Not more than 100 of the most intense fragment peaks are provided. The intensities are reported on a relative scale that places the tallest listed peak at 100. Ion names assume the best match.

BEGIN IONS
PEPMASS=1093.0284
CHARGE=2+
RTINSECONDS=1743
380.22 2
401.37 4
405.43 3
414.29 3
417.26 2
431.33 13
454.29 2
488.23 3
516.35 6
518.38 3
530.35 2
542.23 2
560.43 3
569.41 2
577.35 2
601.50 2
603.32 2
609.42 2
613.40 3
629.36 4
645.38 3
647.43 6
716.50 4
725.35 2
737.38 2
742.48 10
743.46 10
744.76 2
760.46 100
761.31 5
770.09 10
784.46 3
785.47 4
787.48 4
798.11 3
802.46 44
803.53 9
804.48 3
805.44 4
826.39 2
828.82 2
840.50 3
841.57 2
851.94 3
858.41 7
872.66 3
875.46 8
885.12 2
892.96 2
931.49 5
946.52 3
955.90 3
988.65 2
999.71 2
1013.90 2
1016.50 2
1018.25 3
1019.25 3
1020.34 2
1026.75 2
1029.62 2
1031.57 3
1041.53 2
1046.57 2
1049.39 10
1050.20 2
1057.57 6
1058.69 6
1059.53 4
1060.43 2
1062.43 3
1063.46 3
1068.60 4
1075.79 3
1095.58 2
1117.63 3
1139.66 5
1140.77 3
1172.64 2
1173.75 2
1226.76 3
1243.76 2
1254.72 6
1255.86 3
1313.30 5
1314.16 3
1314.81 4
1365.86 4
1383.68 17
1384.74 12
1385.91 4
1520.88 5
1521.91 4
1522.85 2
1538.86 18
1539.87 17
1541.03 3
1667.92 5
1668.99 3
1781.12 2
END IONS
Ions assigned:
| m/z | ion |
|---|---|
| 802.46 | y8 |
| 931.49 | y9 |
| 1068.60 | y10 |
| 1139.66 | y11 |
| 1538.86 | y15 |
| 770.09 | y15++ |
| 1667.92 | y16 |
| 405.43 | b3 |
| 518.38 | b4 |
| 647.43 | b5 |
| 872.66 | b7 |
| 1046.57 | b9 |
| 1117.63 | b10 |
| 1254.72 | b11 |
| 1383.68 | b12 |
| 784.46 | y8-H2O |
| 785.47 | y8-NH3 |
| 629.36 | b5-H2O |
| 1029.62 | b9-NH3 |
| 760.46 | b14-H2O++ |
| 716.50 | a6 |
| 803.53 | y8 isotope |
| 1140.77 | y11 isotope |
| 1255.86 | b11 isotope |
| 1384.74 | b12 isotope |
| 1539.87 | y15 isotope |
| 1668.99 | y16 isotope |
Rank 1: KFEIEPQSSAHEPGGSLSER [0.99]
Mods: none; Molecular formula: C93H145N27O34; Error: -1.1 ppm; Matched intensity: 55%; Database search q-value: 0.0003; Source protein: Transcription factor 20 (TCF20, Q9UGU0); Protein positions: 844-863; Species: Homo sapiens; Precursor neutral mass: 2184.042 Da; Residues the ladder does not order: K1-E3, P6-Q7, P13-R20

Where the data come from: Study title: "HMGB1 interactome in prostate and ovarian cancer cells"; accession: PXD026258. Organism: Homo sapiens. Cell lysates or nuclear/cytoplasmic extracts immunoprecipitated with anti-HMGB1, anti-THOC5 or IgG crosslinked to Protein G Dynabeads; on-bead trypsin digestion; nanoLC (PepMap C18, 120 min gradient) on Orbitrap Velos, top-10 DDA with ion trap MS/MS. Experimental condition: material: cancer cells. The peptides result from digestion with trypsin. Tandem mass spectra were obtained on LTQ Orbitrap Velos by means of CID fragmentation. Low-resolution MS/MS; allow 0.5 m/z on fragment masses.